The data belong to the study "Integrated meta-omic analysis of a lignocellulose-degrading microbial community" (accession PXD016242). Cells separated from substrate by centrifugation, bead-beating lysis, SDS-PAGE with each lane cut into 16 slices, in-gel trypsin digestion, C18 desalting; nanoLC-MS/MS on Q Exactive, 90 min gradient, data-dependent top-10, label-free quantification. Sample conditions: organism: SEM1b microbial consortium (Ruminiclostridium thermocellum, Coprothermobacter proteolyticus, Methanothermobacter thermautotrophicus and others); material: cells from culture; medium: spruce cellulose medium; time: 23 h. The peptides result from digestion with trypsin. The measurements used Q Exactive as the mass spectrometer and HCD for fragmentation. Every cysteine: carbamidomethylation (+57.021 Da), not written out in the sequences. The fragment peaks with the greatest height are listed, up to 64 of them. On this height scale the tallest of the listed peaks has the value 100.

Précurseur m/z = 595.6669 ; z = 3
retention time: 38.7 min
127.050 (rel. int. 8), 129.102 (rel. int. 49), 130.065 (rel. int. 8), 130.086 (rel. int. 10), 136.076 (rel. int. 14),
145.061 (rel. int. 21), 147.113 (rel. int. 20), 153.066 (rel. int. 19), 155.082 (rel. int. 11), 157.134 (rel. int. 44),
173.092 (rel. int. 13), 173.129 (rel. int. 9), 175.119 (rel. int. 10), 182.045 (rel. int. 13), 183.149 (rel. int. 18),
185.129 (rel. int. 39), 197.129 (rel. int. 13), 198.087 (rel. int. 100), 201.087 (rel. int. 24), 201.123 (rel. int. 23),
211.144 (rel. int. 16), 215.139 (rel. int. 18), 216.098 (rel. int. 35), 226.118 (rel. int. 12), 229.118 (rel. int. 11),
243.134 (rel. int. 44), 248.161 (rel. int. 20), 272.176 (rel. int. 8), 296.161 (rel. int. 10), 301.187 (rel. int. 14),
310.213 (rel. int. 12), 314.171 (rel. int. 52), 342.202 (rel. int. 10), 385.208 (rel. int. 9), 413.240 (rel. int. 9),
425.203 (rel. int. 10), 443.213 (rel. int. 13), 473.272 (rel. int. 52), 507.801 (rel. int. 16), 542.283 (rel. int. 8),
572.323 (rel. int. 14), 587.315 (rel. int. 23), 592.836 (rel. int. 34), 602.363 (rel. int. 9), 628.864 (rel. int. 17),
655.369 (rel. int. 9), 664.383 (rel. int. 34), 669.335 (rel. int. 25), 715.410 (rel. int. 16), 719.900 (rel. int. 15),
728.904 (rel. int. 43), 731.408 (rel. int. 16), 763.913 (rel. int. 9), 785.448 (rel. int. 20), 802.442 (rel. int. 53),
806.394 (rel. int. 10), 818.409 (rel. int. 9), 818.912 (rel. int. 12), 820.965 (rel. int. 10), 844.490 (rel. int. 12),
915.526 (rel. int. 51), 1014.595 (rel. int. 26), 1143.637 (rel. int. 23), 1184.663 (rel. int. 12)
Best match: GSALEALEVLSKNPQTK (0.99)
Molecular formula: C77H133N21O27
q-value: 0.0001
Measured neutral mass: 1783.979 Da
Order not shown by the fragments: G1-S2, P14-Q15
Peak identities:
b(3)-H2O 198.087
y(7) 802.442
internal ALE 314.171
y(4) 473.272
y(8) 915.526
y(1)-H2O 129.102
internal AL-CO 157.134
internal LE 243.134
y(13) 2+ 728.904
internal AL 185.129
b(3) 216.098
y(12) 2+ 664.383
y(9) 1014.595
internal EA 201.087
y(5) 587.315
y(10) 1143.637
internal LS 201.123
b(2) 145.061
y(1) 147.113
y(14) 2+ 785.448
y(2) 248.161
internal LE-CO 215.139
y(11) 2+ 628.864
y(9) 2+ 507.801
y(6) 715.410
y(13)-H2O 2+ 719.900
y(10) 2+ 572.323
internal EALE 443.213
internal EA-CO 173.092
internal PQ 226.118
internal EV 229.118
internal LEV 342.202
y(1)-NH3 130.086
y(15) 2+ 820.965
internal ALE-H2O 296.161
internal ALEA 385.208
internal ALEV 413.240
internal LS-CO 173.129
b(2)-H2O 127.050